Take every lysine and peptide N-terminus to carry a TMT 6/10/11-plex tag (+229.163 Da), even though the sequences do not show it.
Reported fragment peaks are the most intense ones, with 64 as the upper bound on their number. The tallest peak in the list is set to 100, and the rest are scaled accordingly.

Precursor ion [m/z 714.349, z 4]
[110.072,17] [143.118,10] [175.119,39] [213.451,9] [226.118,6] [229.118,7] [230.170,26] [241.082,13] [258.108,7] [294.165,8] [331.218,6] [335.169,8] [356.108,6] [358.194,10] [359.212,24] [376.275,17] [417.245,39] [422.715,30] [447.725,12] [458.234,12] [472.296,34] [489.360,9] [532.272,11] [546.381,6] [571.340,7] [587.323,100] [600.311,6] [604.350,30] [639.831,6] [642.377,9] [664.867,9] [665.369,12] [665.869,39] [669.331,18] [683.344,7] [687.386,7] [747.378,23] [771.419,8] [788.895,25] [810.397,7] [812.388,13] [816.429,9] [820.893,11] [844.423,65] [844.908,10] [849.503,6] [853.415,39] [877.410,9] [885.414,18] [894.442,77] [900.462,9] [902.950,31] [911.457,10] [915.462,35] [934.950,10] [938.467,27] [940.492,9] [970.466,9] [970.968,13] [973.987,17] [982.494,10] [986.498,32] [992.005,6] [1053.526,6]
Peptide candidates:
1. EIDQEAAVEM[Oxidation]SQLRDPQHDLER (prob. 99%)
Calculated mass: 2853.3766 Da
Matched intensity: 69%
Residues whose order the peaks leave open: Q4-E5, S11-Q12, L13-D15, P16-Q17, L20-E21
Ions assigned: {"110.072": "imm. H", "175.119": "y1", "226.118": "int(PQ)", "229.118": "int(ID)", "230.170": "tag ion", "258.108": "int(QE)", "331.218": "a1", "335.169": "y5^2+", "359.212": "b1", "417.245": "y3", "447.725": "y7^2+", "472.296": "b2", "532.272": "y4", "587.323": "b3", "639.831": "y10^2+", "669.331": "y5", "747.378": "y12^2+", "788.895": "y13-CH4SO^2+", "812.388": "y13-NH3^2+", "816.429": "a5", "820.893": "y13^2+", "844.423": "b5", "853.415": "y14-CH4SO^2+", "877.410": "y7-NH3", "885.414": "y14^2+", "894.442": "y7", "902.950": "y15-CH4SO^2+", "915.462": "b6", "934.950": "y15^2+", "938.467": "y16-CH4SO^2+", "970.466": "y16^2+", "970.968": "y16^2+ M+1", "986.498": "b7"}

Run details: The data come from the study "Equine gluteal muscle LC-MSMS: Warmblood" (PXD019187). Sample origin: Equus caballus. Sample details: strain: Warmblood; material: gluteus medius muscle; mixed groups: myofibrillar myopathy and control horses in one TMT10 set; extract: RIPA buffer protein extract, tryptic peptides. Digestion enzyme: trypsin. Mass spectrometer used: Q Exactive HF.